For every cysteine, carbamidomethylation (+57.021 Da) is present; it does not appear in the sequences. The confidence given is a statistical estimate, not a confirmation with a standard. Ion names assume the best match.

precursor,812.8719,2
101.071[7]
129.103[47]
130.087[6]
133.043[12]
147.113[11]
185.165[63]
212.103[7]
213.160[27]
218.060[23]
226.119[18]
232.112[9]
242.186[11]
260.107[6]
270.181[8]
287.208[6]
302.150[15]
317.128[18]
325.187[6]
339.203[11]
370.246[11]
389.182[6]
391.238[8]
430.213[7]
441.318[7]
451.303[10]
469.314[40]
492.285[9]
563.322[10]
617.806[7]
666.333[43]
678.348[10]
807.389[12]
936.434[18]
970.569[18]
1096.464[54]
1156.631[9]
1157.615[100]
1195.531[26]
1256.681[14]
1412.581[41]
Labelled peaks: y1-H2O 129.103 | y1-NH3 130.087 | immonium C(cam) 133.043 | y1 147.113 | a2 185.165 | b2 213.160 | internal-GC 218.060 | internal-CV-CO 232.112 | a3 242.186 | internal-CV 260.107 | b3 270.181 | internal-VGC 317.128 | y3 391.238 | b4 430.213 | y4 492.285 | y5 563.322 | y6 678.348 | y7 807.389 | y8 936.434 | y9 1096.464 | y10 1195.531 | y12 1412.581
Candidate sequences:
* IVGCVCEEDATMIK	99%
Modifications: only the fixed ones
Molecular formula: C66H113N17O24S3
Theoretical neutral mass: 1623.7307 Da
Bonds covered: 11 of 13
Protein match: Cytochrome c oxidase subunit 5B, mitochondrial-like (LOC116293576, A0A6P8HW62)
Position in protein: 96-109
Order not shown by the fragments: I1-V2, M12-I13
Further peaks fit a co-eluting peptide: GALKVPAINVNDSVTK, charge 2, m/z 813.46; its peaks: b4 370.246 | b5 469.314 | y11 1157.615 | y12 1256.681

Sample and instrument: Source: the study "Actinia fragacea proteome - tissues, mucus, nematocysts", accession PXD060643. Sample source (organism): Actinia fragacea. Recorded for this sample: extract: SDT buffer protein extract, trypsin digest. The peptides come from proteins digested with trypsin. Fragmentation: HCD; instrument: Q Exactive HF.